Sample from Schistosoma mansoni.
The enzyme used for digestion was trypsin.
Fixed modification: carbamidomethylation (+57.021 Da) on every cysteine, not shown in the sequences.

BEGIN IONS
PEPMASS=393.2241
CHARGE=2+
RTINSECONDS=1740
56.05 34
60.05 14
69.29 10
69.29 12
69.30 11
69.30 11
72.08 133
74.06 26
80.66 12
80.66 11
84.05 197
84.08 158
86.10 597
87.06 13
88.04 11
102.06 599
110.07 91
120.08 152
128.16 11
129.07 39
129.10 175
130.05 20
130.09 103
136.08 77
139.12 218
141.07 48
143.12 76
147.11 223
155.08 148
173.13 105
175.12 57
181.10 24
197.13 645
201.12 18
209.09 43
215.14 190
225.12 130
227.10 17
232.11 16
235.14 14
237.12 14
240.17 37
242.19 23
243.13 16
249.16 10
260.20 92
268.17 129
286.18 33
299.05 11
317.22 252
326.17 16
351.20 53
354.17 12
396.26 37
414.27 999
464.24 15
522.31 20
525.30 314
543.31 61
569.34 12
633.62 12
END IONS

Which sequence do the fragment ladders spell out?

For precursor m/z 393.2241 and charge 2+: neutral mass 784.434 Da.

The y ions, taken from the C-terminus, build up from water plus a proton (19.018):
y1 147.11: +128.09 = K
y2 260.20: +113.09 = L/I
y3 317.22: +57.02 = G
y4 414.27: +97.05 = P
y5 543.31: +129.04 = E
MH+ - last y ion: 242.13 = maybe E + L/I, or K + N; order not shown

What the steps support is <gap 242.13>EPGLK; they leave the rest open. Any L could be I.

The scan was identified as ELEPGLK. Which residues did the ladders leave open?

EL accounts for the 242.13 gap (calc. 242.127).
The whole peptide comes to 784.433 Da, against 784.434 measured.

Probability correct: 0.99
Peak annotations: 84.05 Imm-E-H2O, 84.08 Imm-K-NH3, 86.10 Imm-L/I, 102.06 a1, 129.10 y1-H2O, 130.09 y1-NH3, 147.11 y1, 155.08 internal PG, 209.09 internal EP-H2O, 215.14 a2, 225.12 b2-H2O, 227.10 internal EP, 242.19 y2-H2O, 243.13 b2, 260.20 y2, 268.17 internal PGL, 317.22 y3, 354.17 b3-H2O, 396.26 y4-H2O, 414.27 y4, 525.30 y5-H2O, 543.31 y5